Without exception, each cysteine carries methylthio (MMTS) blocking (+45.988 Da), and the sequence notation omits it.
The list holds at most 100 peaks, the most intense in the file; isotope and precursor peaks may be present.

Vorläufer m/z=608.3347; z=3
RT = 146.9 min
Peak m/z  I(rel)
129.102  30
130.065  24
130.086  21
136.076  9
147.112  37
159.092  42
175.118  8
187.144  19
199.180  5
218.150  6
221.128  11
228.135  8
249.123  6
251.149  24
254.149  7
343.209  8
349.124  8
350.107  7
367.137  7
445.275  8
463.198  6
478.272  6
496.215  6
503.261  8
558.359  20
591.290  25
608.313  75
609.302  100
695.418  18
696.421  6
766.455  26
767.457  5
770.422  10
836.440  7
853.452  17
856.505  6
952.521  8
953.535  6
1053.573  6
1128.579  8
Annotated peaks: 129.102 [y1-H2O]; 130.086 [y1-NH3]; 147.112 [y1]; 159.092 [Imm-W]; 218.150 [y2]; 221.128 [internal TF-CO]; 228.135 [internal LN]; 249.123 [internal TF]; 251.149 [internal LH]; 254.149 [b3-H2O]; 445.275 [y4]; 558.359 [y5]; 695.418 [y6]; 696.421 [y6 M+1]; 766.455 [y7]; 767.457 [y7 M+1]; 770.422 [b7]; 853.452 [b8-H2O]; 1053.573 [y9]; 1128.579 [b10]
Possible peptides:
#1 ASLHTFLTWAHLNLAK (almost certain)
PTMs: none
Elemental formula: C86H131N23O21
Calculated mass: 1821.9890 Da
Precursor error: -3.7 ppm
Share of listed intensity explained: 48%
Backbone bonds with an ion: 7 of 15
Organism: Saccharomyces cerevisiae
Order not shown by the fragments: A1-L7, T8-W9, N13-L14

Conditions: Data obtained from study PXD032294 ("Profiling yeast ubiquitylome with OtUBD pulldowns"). The sample derives from Saccharomyces cerevisiae. Experimental condition: material: whole cell lysate, affinity pulldown eluate; medium: YPD; time: mid-exponential phase. The sample was digested using trypsin. MS/MS acquired on Q Exactive.